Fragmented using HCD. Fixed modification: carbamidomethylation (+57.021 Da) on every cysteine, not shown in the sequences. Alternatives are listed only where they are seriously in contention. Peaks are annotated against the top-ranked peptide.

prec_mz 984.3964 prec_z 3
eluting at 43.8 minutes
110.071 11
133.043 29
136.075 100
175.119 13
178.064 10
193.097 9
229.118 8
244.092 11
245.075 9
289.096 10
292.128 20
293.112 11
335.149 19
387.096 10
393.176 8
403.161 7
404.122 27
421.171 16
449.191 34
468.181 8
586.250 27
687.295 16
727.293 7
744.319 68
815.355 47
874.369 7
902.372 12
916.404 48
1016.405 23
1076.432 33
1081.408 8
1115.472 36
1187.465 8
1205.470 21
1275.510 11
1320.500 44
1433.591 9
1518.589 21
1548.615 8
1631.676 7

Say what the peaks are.
175.119 [y(1)] | 335.149 [y(2)] | 449.191 [y(3)] | 586.250 [y(4)] | 687.295 [y(5)] | 744.319 [y(6)] | 815.355 [y(7)] | 916.404 [y(8)] | 1076.432 [y(9)] | 1205.470 [y(10)] | 1320.500 [y(11)] | 1433.591 [y(12)] | 1548.615 [y(13)] | 292.128 [b(3)] | 421.171 [b(4)] | 1016.405 [b(9)] | 1115.472 [b(10)] | 1275.510 [b(11)] | 1518.589 [b(13)] | 1631.676 [b(14)] | 727.293 [y(6)-NH3] | 1187.465 [y(10)-H2O] | 403.161 [b(4)-H2O] | 393.176 [a(4)] | 229.118 [internal DI] | 244.092 [internal QD] | 245.075 [internal DE] | 289.096 [internal CQ] | 293.112 [internal YE] | 404.122 [internal CQD] | 468.181 [internal SEHN] | 110.071 [imm. H] | 133.043 [imm. C(cam)] | 136.075 [imm. Y]

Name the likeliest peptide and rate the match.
{"AGYEQSEHNVCQDIDECTAGTHNCR": "confident, 99%"}

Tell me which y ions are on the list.
y1, y2, y3, y4, y5, y6, y7, y8, y9, y10, y11, y12 and y13.

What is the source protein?
EGF-containing fibulin-like extracellular matrix protein 1 (EFEMP1, Q12805), residues 161 to 185.